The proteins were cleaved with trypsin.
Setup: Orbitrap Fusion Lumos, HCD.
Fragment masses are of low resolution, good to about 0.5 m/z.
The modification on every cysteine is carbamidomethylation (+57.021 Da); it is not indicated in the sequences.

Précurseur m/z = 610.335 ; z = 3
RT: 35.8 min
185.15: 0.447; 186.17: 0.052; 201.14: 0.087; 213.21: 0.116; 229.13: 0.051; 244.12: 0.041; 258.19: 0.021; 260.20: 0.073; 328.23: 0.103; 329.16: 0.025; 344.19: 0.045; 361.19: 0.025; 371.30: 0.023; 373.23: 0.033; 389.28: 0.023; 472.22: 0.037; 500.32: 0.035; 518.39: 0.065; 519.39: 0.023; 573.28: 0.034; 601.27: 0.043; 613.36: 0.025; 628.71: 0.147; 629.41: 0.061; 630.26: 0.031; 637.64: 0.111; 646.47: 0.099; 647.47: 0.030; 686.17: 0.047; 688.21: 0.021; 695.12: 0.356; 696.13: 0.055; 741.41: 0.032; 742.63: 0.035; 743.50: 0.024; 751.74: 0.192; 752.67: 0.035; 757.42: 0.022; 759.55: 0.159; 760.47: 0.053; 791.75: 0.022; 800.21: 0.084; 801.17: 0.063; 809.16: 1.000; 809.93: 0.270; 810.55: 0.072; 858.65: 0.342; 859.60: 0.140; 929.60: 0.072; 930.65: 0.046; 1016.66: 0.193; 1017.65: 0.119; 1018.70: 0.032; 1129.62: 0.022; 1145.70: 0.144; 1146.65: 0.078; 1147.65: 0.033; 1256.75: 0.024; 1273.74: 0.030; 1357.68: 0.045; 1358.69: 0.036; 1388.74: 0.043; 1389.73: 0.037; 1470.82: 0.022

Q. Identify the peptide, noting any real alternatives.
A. LVDLDQESAVLKEELK - confident, 99%

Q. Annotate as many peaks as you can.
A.
260.20 y2
389.28 y3
518.39 y4
646.47 y5
759.55 y6
929.60 y8
1016.66 y9
1145.70 y10
573.28 y10^2
1273.74 y11
637.64 y11^2
1388.74 y12
695.12 y12^2
751.74 y13^2
809.16 y14^2
213.21 b2
328.23 b3
371.30 y3-H2O
629.41 y5-NH3
741.41 y6-H2O
1256.75 y11-NH3
800.21 y14-H2O^2
185.15 a2
628.71 y11-H2O^2 or y11-NH3^2
858.65 y7 or y15^2
519.39 y4 13C
630.26 y5-NH3 13C
760.47 y6 13C
930.65 y8 13C
1017.65 y9 13C
1146.65 y10 13C
1389.73 y12 13C

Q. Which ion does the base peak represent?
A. The ion y14^2 accounts for m/z 809.16: the last 14 residues (DLDQESAVLKEELK), charge 2+.

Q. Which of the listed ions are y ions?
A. y2, y3, y4, y5, y6, y8, y9, y10, y11, y12, y13 and y14.

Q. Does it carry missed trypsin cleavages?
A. Missed cleavage count: 1; located after K12.